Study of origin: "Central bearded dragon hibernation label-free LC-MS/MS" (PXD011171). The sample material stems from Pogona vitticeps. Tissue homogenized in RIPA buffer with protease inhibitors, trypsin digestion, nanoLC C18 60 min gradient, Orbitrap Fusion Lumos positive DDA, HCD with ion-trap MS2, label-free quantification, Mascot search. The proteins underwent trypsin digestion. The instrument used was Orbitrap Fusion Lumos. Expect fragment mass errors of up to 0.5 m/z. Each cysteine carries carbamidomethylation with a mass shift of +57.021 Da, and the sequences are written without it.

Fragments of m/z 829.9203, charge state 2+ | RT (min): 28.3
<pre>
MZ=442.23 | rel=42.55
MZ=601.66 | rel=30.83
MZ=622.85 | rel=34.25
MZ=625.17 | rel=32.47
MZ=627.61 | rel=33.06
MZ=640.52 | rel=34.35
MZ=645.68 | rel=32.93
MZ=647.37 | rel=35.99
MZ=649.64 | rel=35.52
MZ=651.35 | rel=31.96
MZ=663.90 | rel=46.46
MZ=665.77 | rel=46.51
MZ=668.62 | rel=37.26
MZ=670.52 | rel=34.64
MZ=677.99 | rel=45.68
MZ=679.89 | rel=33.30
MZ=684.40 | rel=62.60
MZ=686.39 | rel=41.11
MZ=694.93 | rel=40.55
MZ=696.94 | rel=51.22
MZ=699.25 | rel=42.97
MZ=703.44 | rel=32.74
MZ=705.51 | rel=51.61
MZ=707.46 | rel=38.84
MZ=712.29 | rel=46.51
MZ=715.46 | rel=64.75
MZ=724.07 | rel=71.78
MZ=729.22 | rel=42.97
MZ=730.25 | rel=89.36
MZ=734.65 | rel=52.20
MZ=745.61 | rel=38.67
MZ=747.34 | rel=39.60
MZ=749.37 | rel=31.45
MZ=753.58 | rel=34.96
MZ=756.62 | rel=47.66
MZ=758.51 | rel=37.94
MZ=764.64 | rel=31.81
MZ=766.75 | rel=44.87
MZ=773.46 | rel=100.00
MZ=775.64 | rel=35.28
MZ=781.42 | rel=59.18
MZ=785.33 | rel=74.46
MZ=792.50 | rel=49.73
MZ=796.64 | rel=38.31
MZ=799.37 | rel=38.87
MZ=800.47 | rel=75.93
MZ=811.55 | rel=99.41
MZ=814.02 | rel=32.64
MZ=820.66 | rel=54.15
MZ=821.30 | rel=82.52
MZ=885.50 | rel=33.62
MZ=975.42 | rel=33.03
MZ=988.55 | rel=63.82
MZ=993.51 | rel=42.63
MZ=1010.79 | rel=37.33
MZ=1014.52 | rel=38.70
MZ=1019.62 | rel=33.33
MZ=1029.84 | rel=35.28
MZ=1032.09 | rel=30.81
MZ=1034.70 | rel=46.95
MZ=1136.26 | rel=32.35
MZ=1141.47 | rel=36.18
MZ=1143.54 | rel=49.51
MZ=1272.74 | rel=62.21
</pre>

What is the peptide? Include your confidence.
1) ISSVEEETHEKKSR: 99%

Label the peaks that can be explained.
y5: 647.37
precursor-H2O²⁺: 821.30
y7: 885.50
y8: 1014.52
b10: 1141.47
y9: 1143.54
y10: 1272.74

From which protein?
Myomesin-1 isoform X1 (MYOM1, A0ABM5GB75), residues 203 to 216.

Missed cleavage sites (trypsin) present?
The missed-cleavage count is 2, with no cut after K11 and K12.

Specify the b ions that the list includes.
b10.